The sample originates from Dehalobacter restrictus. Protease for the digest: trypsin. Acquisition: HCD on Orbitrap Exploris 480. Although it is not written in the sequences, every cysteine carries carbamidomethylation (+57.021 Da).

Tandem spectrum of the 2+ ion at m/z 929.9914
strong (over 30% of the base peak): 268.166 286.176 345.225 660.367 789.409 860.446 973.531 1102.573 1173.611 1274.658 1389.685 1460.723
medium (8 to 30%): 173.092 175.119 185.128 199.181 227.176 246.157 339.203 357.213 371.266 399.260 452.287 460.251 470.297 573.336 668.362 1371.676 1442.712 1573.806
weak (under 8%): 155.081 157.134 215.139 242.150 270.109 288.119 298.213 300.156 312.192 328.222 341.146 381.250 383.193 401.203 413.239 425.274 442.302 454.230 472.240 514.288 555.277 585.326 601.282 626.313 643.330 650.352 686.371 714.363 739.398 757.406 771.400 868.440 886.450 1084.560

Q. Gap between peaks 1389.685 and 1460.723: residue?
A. A gap of 71.038 fits alanine (A), residue mass 71.037.

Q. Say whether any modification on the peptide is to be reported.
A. No, none to report.

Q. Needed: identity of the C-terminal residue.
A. Residue: arginine (R).

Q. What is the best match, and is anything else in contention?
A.
#1 ATILADTAELAESIDVAR - 0.99

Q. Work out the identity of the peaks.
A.
175.119 → y1
246.157 → y2
345.225 → y3
460.251 → y4
573.336 → y5
660.367 → y6
789.409 → y7
860.446 → y8
973.531 → y9
1102.573 → y10
1173.611 → y11
1274.658 → y12
1389.685 → y13
1460.723 → y14
1573.806 → y15
173.092 → b2
286.176 → b3
399.260 → b4
470.297 → b5
585.326 → b6
686.371 → b7
757.406 → b8
886.450 → b9
771.400 → y7-H2O
1084.560 → y10-H2O
1371.676 → y13-H2O
1442.712 → y14-H2O
155.081 → b2-H2O
268.166 → b3-H2O
381.250 → b4-H2O
452.287 → b5-H2O
668.362 → b7-H2O
739.398 → b8-H2O
868.440 → b9-H2O
371.266 → a4
442.302 → a5
157.134 → int. LA-CO
185.128 → int. LA
199.181 → int. IL-CO
215.139 → int. TI
227.176 → int. IL
270.109 → int. ADT-H2O
288.119 → int. ADT
298.213 → int. ILA
300.156 → int. LAD
328.222 → int. TIL
401.203 → int. LADT
413.239 → int. ILAD

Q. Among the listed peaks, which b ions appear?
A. b2, b3, b4, b5, b6, b7, b8 and b9.